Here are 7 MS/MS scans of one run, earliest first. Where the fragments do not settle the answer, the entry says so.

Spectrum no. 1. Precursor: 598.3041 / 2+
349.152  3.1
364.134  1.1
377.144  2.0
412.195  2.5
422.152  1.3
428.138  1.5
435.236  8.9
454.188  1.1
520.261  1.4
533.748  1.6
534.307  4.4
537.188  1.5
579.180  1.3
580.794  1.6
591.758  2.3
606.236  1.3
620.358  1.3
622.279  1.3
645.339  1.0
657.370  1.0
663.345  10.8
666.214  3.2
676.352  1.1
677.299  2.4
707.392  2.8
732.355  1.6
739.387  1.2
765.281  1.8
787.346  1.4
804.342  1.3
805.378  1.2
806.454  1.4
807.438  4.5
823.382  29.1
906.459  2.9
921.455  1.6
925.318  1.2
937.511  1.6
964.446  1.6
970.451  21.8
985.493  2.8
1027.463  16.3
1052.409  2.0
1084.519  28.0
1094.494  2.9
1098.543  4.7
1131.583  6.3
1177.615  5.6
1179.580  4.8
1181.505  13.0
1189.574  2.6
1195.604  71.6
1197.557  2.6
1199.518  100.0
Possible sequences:
1. PKFM(+15.99)ETVAEK (low)
Peak labels:
| m/z | ion |
|---|---|
| 412.195 | y7++ |
| 520.261 | b4 |
| 676.352 | y6 |
| 805.378 | y7-H2O |
| 823.382 | y7 |
| 906.459 | y8-CH4SO |
| 970.451 | y8 |
| 985.493 | b9-CH4SO |
| 1098.543 | y9 |
| 1195.604 | precursor |

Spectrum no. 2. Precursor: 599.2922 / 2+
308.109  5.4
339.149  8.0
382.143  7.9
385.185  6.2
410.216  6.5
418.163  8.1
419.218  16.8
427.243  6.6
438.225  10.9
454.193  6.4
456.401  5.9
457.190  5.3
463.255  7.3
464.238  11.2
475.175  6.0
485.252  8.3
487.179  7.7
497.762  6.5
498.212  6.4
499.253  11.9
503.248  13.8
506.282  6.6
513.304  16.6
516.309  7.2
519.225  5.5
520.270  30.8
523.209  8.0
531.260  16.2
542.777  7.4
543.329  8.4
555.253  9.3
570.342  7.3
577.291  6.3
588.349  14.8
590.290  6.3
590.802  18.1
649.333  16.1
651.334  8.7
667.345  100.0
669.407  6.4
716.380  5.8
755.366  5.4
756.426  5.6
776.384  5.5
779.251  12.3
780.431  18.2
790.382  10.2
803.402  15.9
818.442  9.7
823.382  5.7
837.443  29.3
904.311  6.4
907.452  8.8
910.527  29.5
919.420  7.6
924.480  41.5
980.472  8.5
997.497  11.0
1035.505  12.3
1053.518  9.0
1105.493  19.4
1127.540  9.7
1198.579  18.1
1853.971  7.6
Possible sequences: no reliable match

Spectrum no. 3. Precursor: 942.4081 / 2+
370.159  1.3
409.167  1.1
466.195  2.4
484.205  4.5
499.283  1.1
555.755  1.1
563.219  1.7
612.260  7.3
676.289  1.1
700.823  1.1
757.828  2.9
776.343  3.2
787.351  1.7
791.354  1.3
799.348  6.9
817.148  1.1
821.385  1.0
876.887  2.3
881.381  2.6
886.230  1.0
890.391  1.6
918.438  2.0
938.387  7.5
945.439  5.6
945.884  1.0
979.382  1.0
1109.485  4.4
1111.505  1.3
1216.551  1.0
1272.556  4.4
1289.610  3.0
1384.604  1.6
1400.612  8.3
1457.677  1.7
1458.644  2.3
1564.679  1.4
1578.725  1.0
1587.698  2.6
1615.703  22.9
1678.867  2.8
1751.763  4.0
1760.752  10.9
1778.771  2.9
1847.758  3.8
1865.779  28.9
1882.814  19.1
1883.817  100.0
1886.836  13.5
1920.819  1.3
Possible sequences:
1. C(+57.02)HAGHLNGVYYQGGTYS (high)
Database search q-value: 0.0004 | Order taken from the database: C1-G4, N7-V9
Peak labels:
| m/z | ion |
|---|---|
| 370.159 | y3 |
| 409.167 | y4-H2O |
| 466.195 | y5-H2O |
| 484.205 | y5 |
| 563.219 | b5 |
| 612.260 | y6 |
| 676.289 | b6 |
| 700.823 | b12++ |
| 757.828 | b14++ |
| 799.348 | b15-H2O++ |
| 881.381 | b16-NH3++ |
| 938.387 | y8 |
| 1109.485 | b10 |
| 1272.556 | b11 |
| 1400.612 | b12 |
| 1458.644 | y13 |
| 1587.698 | a15 |
| 1615.703 | b15 |
| 1760.752 | b16-H2O |
| 1778.771 | b16 |
| 1883.817 | precursor |

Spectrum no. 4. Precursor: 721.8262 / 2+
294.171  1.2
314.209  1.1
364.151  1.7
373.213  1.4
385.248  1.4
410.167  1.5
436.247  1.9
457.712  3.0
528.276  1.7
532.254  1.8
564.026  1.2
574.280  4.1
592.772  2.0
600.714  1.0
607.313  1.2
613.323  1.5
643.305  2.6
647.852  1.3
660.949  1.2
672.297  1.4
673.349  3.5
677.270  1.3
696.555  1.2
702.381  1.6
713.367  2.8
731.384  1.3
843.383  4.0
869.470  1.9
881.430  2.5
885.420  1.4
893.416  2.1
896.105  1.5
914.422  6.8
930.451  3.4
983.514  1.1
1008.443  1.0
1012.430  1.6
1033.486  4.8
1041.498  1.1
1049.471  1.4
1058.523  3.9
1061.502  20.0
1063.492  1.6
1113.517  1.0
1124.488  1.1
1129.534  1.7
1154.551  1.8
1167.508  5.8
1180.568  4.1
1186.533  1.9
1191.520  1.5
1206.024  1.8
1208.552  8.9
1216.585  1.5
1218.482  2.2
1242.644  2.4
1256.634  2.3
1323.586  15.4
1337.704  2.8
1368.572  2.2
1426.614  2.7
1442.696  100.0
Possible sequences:
1. HRHPDEAAFFDT (high)
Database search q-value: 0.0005 | Order taken from the database: H1-R2, E6-A7
Peak labels:
| m/z | ion |
|---|---|
| 294.171 | b2 |
| 364.151 | y3-H2O |
| 457.712 | b8++ |
| 528.276 | b4 |
| 643.305 | b5 |
| 843.383 | b7 |
| 914.422 | b8 |
| 1012.430 | y9 |
| 1061.502 | b9 |
| 1180.568 | a10 |
| 1191.520 | b10-NH3 |
| 1208.552 | b10 |
| 1323.586 | b11 |

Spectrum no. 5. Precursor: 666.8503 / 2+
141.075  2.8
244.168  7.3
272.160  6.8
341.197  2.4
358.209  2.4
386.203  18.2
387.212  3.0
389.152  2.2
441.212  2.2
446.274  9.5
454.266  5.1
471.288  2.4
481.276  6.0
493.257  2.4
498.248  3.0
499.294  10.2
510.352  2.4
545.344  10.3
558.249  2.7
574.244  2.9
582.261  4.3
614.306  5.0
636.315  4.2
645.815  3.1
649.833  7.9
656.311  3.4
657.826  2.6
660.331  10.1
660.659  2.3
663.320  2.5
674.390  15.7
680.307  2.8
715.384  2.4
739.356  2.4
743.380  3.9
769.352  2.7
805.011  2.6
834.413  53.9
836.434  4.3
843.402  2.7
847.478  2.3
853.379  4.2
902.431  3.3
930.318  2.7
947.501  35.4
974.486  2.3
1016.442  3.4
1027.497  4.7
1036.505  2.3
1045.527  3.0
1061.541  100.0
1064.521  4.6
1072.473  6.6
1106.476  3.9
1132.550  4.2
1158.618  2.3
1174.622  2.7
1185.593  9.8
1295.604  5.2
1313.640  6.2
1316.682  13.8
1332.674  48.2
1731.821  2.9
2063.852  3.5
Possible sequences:
1. (+57.02)-TLNIC(+57.02)EVGTIR (fairly high)
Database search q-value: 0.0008 | Order taken from the database: G8-R11
Peak labels:
| m/z | ion |
|---|---|
| 244.168 | a2 |
| 272.160 | b2 |
| 358.209 | a3 |
| 386.203 | b3 |
| 389.152 | internal C(+57.02)EV |
| 446.274 | y4 |
| 481.276 | b4-H2O |
| 499.294 | b4 |
| 545.344 | y5 |
| 674.390 | y6 |
| 834.413 | y7 |
| 947.501 | y8 |
| 1027.497 | b9-H2O |
| 1061.541 | y9 |
| 1174.622 | y10 |

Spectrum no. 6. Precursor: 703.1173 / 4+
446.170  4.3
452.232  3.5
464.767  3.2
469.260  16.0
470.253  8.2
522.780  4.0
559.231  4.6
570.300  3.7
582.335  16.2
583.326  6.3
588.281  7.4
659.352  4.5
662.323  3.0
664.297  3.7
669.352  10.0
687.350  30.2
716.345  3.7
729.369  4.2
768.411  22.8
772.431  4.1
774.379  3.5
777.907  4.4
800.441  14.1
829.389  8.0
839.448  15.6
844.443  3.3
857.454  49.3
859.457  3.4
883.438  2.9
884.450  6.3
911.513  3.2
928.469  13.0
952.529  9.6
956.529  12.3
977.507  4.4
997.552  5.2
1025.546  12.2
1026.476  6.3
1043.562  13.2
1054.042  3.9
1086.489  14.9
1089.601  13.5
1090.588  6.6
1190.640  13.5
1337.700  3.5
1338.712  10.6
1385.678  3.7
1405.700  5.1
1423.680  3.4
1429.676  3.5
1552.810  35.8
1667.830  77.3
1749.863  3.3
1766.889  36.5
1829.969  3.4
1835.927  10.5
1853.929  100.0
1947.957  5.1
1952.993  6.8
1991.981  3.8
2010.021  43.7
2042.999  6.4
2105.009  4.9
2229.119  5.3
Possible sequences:
1. KLGC(+57.02)EVLGVSVDSQFTHLAWINT(-18.01)PR (fairly high)
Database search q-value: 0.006 | Order taken from the database: K1-E5, S13-Q14, N22-R25
Peak labels:
| m/z | ion |
|---|---|
| 446.170 | internal GC(+57.02)EV |
| 452.232 | y4-NH3 |
| 469.260 | y4 |
| 470.253 | b9-NH3++ |
| 582.335 | y5 |
| 588.281 | b5 |
| 659.352 | a6 |
| 669.352 | y11++ |
| 687.350 | b6 |
| 768.411 | y6 |
| 800.441 | b7 |
| 839.448 | y7 |
| 857.454 | b8 |
| 952.529 | y8 |
| 956.529 | b9 |
| 977.507 | b18-NH3++ |
| 1025.546 | b10-H2O |
| 1043.562 | b10 |
| 1089.601 | y9 |
| 1190.640 | y10 |
| 1337.700 | y11 |
| 1552.810 | y13 |
| 1667.830 | y14 |
| 1749.863 | y15-NH3 |
| 1766.889 | y15 |
| 1835.927 | y16-H2O |
| 1853.929 | y16 |
| 1952.993 | y17 |
| 1991.981 | y18-H2O |
| 2010.021 | y18 |

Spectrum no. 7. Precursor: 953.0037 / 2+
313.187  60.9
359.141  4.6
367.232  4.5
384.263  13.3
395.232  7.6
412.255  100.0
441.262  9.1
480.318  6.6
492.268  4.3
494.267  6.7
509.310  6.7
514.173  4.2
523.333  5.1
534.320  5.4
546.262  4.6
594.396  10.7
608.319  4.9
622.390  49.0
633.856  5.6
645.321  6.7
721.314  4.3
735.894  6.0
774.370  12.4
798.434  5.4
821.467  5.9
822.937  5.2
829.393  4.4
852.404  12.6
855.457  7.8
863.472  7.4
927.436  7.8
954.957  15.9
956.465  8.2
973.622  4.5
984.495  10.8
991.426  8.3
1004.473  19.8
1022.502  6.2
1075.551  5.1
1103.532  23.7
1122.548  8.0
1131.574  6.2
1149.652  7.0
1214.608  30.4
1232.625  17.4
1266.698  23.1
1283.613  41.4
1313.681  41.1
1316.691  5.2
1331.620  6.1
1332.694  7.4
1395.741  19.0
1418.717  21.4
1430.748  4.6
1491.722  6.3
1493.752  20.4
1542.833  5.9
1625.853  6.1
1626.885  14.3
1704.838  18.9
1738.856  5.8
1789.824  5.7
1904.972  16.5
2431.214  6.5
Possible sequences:
1. AQLVPLPPSTYVEFTVSG (fairly high)
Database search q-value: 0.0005 | Order taken from the database: A1-L3, P7-V12, T15-G18
Peak labels:
| m/z | ion |
|---|---|
| 313.187 | b3 |
| 384.263 | a4 |
| 395.232 | b4-NH3 |
| 412.255 | b4 |
| 509.310 | b5 |
| 594.396 | a6 |
| 622.390 | b6 |
| 645.321 | internal PPSTYV |
| 1266.698 | b12 |
| 1283.613 | y12 |
| 1395.741 | b13 |
| 1493.752 | y14 |
| 1542.833 | b14 |
| 1625.853 | b15-H2O |

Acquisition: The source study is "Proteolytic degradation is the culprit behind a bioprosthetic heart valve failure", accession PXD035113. Organism(s): Homo sapiens. Leaflet tissue homogenised in T-PER with protease inhibitors, acetone precipitation, urea, DTT/iodoacetamide, trypsin digestion, C18 ZipTip desalting; nanoUHPLC C18 (Bruker Fifteen column), timsTOF Pro DDA-PASEF, positive mode. The digest was prepared with trypsin.